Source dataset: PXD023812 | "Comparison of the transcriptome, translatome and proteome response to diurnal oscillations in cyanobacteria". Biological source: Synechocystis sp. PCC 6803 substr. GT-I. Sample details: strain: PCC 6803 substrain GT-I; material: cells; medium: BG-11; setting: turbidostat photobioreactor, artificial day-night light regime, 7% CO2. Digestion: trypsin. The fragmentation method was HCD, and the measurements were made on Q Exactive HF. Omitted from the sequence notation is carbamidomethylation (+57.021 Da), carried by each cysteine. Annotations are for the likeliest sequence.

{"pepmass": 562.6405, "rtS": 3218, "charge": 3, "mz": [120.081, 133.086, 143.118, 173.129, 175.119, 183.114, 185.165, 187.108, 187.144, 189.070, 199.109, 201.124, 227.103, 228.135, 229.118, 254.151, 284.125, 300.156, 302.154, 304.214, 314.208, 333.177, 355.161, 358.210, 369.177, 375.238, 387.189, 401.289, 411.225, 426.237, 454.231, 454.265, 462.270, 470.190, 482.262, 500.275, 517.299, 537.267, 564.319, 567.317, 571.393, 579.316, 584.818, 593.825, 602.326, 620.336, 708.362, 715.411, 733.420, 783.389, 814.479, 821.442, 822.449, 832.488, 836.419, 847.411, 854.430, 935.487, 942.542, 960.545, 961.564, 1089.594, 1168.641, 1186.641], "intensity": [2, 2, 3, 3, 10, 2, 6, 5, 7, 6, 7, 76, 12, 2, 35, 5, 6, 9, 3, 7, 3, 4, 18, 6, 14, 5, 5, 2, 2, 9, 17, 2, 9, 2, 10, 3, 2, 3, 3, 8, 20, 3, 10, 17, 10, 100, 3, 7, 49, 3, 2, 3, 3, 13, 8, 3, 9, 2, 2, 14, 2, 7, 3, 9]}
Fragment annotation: 175.119 y1, 375.238 y3, 462.270 y4, 620.336 y6, 733.420 y7, 832.488 y8, 960.545 y10, 1089.594 y11, 1186.641 y12, 593.825 y12²⁺, 229.118 b2, 300.156 b3, 387.189 b4, 500.275 b5, 783.389 b8, 854.430 b9, 358.210 y3-NH3, 602.326 y6-H2O, 302.154 y6-NH3²⁺, 715.411 y7-H2O, 814.479 y8-H2O, 942.542 y10-H2O, 1168.641 y12-H2O, 584.818 y12-H2O²⁺, 369.177 b4-H2O, 482.262 b5-H2O, 579.316 b6-H2O, 708.362 b7-H2O, 836.419 b9-H2O, 935.487 b10-H2O, 201.124 a2, 199.109 int. PE-CO, 227.103 int. PE, 228.135 int. GAV, 284.125 int. PEG, 355.161 int. PEGA, 454.231 int. PEGAV, 567.317 int. PEGAVI
Best match: DLASLPEGAVIGTSSLR (99%)
Matched intensity: 82%
Backbone bonds with an ion: 13 of 16
Source protein: Porphobilinogen deaminase (hemC, P73660)
Protein's organism: Synechocystis sp.
Neutral mass: 1684.900 Da